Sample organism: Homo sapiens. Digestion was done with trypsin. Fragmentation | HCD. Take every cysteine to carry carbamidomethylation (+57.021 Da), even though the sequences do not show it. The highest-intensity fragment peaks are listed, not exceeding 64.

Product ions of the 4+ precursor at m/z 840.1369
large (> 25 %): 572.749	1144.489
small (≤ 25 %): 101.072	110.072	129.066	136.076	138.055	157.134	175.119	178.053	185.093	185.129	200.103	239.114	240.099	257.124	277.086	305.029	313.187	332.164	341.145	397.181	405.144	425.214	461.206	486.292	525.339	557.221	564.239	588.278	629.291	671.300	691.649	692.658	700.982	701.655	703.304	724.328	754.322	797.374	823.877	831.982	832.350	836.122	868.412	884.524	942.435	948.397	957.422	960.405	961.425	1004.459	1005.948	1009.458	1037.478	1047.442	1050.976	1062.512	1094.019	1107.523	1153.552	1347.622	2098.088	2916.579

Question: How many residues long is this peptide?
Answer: The peptide has 28 residues.

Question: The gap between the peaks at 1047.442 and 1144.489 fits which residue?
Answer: Taking the difference yields 97.047, in agreement with proline (P), residue mass 97.053.

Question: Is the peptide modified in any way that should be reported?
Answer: Yes, this peptide has oxidation on M3.

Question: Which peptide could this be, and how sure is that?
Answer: LAM[Oxidation]EQQWLHGHPHMHGGHLPSQEDYYSR [99%]

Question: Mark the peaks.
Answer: immonium Q = 101.072; immonium H = 110.072; immonium Y = 136.076; a2+ = 157.134; y1+ = 175.119; int PS = 185.093; b2+ = 185.129; int QQ = 257.124; int M[Oxidation]E = 277.086; b3+ = 332.164; int M[Oxidation]EQ = 405.144; y3+ = 425.214; b4+ = 461.206; int PSQED = 557.221; y9-NH3++ = 564.239; y9++ = 572.749; y4+ = 588.278; y10++ = 629.291; b18+++ = 700.982; y5+ = 703.304; y6+ = 832.350; y16++ = 957.422; y7+ = 960.405; y17++ = 1005.948; y25+++ = 1009.458; y8+ = 1047.442; b18++ = 1050.976; b19++ = 1107.523; y9+ = 1144.489; b9+ = 1153.552; b11+ = 1347.622

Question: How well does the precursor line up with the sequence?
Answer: m/z calculated: 840.1321. Resulting error: +5.7 ppm.

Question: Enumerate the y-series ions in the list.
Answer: y1, y3, y4, y5, y6, y7, y8, y9, y10, y16, y17 and y25.